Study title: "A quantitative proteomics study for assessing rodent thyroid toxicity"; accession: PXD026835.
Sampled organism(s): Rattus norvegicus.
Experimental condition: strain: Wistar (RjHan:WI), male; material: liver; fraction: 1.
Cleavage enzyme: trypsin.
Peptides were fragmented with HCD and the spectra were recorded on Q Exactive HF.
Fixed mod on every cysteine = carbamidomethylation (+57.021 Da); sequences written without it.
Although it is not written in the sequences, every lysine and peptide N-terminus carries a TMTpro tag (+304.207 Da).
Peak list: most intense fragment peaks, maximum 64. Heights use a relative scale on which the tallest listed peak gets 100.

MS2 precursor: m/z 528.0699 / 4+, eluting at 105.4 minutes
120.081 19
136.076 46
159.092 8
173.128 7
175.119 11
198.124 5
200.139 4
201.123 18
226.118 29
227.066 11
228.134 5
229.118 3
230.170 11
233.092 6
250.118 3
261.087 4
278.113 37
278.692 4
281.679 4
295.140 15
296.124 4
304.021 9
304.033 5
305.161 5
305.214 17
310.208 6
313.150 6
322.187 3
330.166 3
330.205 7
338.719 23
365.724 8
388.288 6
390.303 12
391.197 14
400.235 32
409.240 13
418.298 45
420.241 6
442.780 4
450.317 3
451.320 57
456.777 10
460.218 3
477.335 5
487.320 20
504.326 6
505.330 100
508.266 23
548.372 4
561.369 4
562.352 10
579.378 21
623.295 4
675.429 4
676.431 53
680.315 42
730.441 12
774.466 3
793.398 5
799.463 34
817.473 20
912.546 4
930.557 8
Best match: LSPQSIYNLLPQK [firm, 99%]
Calculated monoisotopic mass: 2108.2491 Da | Precursor mass error: +0.7 ppm | Explained intensity: 69% | Order not shown by the fragments: P3-Q4, Y7-L10
Ion assignments: {"b(2)": 505.330, "y(1)": 451.320, "y(3)": 676.431, "imm. Y": 136.076, "b(1)": 418.298, "internal YN": 278.113, "b(5)-18": 799.463, "internal PQ": 226.118, "y(3)^2+": 338.719, "y(2)": 579.378, "b(5)": 817.473, "b(2)-18": 487.320, "internal SI": 201.123, "intact tag": 305.214, "internal SPQ-18": 295.140, "internal IYN": 391.197, "b(4)": 730.441, "a(1)": 390.303, "y(2)-17": 562.352, "b(6)": 930.557, "internal SI-28": 173.128, "y(3)-17^2+": 330.205, "internal SPQ": 313.150, "internal NL": 228.134, "a(2)": 477.335, "internal PQ-28": 198.124, "internal NL-28": 200.139, "b(6)-18": 912.546, "y(2)-18": 561.369, "y(2)-17^2+": 281.679, "internal YN-28": 250.118}